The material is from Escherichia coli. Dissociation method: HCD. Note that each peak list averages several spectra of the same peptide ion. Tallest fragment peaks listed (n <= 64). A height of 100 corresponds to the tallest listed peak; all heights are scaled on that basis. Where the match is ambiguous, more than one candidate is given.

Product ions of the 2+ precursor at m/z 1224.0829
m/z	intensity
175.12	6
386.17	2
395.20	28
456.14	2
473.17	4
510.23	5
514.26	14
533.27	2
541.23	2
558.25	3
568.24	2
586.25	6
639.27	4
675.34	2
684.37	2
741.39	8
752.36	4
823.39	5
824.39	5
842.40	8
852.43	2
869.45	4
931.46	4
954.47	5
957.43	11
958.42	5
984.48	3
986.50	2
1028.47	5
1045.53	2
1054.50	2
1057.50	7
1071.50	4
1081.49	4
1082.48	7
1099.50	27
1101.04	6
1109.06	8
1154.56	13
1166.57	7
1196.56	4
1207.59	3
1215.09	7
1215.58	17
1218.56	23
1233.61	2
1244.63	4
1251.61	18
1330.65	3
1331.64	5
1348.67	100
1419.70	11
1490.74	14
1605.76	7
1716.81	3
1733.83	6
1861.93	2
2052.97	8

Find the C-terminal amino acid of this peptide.
Arginine (R).

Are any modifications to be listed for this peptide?
No modifications to list.

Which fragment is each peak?
175.12 y1+ +R
395.20 y3+ +GY
510.23 y4+ +D
639.27 y5+ +E
752.36 y6+ +I
823.39 y7+ +A
1057.50 y9+ +PH
1154.56 y10+ +P
1251.61 y11+ +P
1348.67 y12+ +P
1419.70 y13+ +A
1490.74 y14+ +A
1605.76 y15+ +D
1733.83 y16+ +Q
1861.93 y17+ +K
931.46 y17++
1109.06 y21++
1166.57 y22++ +D
473.17 b5+
586.25 b6+ +L
842.40 b8+ +KQ
957.43 b9+ +D
1028.47 b10+ +A
1099.50 b11+ +A
1196.56 b12+ +P
2052.97 b20+
1233.61 y11-H2O+
1330.65 y12-H2O+
1331.64 y12-NH3+
1716.81 y16-NH3+
456.14 b5-NH3+
568.24 b6-H2O+
824.39 b8-H2O+
1081.49 b11-H2O+
1082.48 b11-NH3+
558.25 a6+
1071.50 a11+
1215.58 precursor-NH3++
386.17 QDAA internal
958.42 b9+ isotope

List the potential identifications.
DDQGGLKQDAAPPPPHAIEDGYR (high)

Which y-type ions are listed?
y1, y3, y4, y5, y6, y7, y9, y10, y11, y12, y13, y14, y15, y16, y17, y21 and y22.

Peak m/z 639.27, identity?
m/z 639.27 is identified as y5+, representing the last 5 residues (EDGYR), charge 1+.

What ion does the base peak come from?
The ion at m/z 1348.67 is y12+, corresponding to the last 12 residues (PPPPHAIEDGYR), charge 1+.

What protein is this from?
Uncharacterized protein YdeI (ydeI, P31130), residues 20 to 42.